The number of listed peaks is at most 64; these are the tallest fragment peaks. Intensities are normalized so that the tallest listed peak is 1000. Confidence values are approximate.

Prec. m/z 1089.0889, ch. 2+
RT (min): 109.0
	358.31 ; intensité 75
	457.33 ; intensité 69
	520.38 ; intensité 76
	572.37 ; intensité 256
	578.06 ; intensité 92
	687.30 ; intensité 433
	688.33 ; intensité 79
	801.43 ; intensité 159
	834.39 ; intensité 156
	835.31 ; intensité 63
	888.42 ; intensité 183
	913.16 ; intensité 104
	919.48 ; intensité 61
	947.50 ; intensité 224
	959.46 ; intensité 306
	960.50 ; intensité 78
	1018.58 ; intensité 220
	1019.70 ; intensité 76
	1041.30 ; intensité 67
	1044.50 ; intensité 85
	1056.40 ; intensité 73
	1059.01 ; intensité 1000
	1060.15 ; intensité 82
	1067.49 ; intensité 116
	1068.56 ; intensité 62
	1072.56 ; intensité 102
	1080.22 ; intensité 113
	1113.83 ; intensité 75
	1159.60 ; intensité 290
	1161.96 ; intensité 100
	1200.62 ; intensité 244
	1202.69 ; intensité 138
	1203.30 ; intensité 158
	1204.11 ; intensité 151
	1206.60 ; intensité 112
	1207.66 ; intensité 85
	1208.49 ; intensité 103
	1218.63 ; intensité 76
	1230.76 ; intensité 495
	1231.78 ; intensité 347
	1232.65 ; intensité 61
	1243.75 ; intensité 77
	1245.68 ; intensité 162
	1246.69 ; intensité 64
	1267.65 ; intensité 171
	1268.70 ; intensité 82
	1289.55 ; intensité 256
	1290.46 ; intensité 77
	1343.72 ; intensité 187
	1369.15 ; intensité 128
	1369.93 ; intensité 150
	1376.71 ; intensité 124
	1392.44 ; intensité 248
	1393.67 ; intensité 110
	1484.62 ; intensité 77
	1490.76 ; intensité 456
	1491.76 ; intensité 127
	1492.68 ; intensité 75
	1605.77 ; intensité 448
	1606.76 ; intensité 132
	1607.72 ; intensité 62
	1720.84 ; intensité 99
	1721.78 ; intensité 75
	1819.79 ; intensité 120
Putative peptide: (+229.16)-QVDDFLASIASPSTEVLR
Confidence: confident, 99%
Alternatives: -
Mods: a TMT 6/10/11-plex tag on the N-terminus
Formula: C93[13C]4H158N23[15N]O32
Monoisotopic mass: 2176.1579 Da
Precursor error: +2.5 ppm
Backbone bonds with an ion: 11 of 17
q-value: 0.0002
Source protein: Inositol hexakisphosphate and diphosphoinositol-pentakisphosphate kinase 2 (Ppip5k2, Q6ZQB6)
Species: Mus musculus
Explained peaks: 801.43: y7, 888.42: y8, 959.46: y9, 1072.56: y10, 1159.60: y11, 1230.76: y12, 1343.72: y13, 1490.76: y14, 1605.77: y15, 1720.84: y16, 1819.79: y17, 358.31: b1, 457.33: b2, 572.37: b3, 687.30: b4, 834.39: b5, 947.50: b6, 1018.58: b7, 1218.63: b9, 1289.55: b10, 1376.71: b11, 1200.62: b9-H2O, 919.48: a6, 1080.22: parent-H2O++, 688.33: b4 isotope, 835.31: b5 isotope, 960.50: y9 isotope, 1019.70: b7 isotope, 1231.78: y12 isotope, 1290.46: b10 isotope, 1491.76: y14 isotope, 1606.76: y15 isotope, 1721.78: y16 isotope

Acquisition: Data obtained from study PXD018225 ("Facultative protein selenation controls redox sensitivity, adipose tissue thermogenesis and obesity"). The sample is from Mus musculus. Peptides were generated by digestion with trypsin. Setup: LTQ Orbitrap Velos, CID. Fragment masses are of low resolution, good to about 0.5 m/z.